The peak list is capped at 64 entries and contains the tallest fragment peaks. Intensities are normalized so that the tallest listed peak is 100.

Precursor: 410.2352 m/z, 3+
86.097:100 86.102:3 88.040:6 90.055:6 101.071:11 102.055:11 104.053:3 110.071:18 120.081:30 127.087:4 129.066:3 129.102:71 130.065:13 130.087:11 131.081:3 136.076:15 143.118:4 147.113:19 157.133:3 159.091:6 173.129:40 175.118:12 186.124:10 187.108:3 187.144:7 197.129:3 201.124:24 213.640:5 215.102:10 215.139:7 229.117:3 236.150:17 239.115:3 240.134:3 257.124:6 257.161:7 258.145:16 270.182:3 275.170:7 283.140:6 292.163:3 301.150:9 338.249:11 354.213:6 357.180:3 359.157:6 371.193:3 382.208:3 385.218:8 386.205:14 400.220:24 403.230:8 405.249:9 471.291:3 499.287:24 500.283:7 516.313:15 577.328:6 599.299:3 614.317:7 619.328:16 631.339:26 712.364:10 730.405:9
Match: GKDVVVDIQQK
Probability: 99%
Error: +1.2 ppm | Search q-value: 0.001 | Source protein: Nuclear migration protein nudC (NEMVEDRAFT_v1g161193, A7RPB6) | Position in protein: 180-190 | Species: Nematostella vectensis | Neutral mass: 1227.684 Da | Order not fixed by the main ion series: G1-K2
Fragment ions: imm L/I (86.10), y1-H2O (129.10), y5 (631.34), b5 (499.29), b4 (400.22), DI-CO internal (201.12), y1 (147.11), y2-NH3 (258.15), y4 (516.31), y3-NH3 (386.21), imm Q (101.07), y1-NH3 (130.09), b2 (186.12), DV internal (215.10), y6 (730.41), b3 (301.15), y3-H2O (385.22), y3 (403.23), y2 (275.17), y2-H2O (257.16), y5-NH3 (614.32), QQ internal (257.12), b3-H2O (283.14), y10-H2O++ (577.33), imm D (88.04), DI internal (229.12), a5 (471.29), DV-CO internal (187.11), b4-H2O (382.21)

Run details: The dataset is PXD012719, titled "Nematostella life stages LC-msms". Taxonomy: Nematostella vectensis. Protease used: trypsin. The peptide ions were fragmented by HCD; the mass spectrometer was Q Exactive.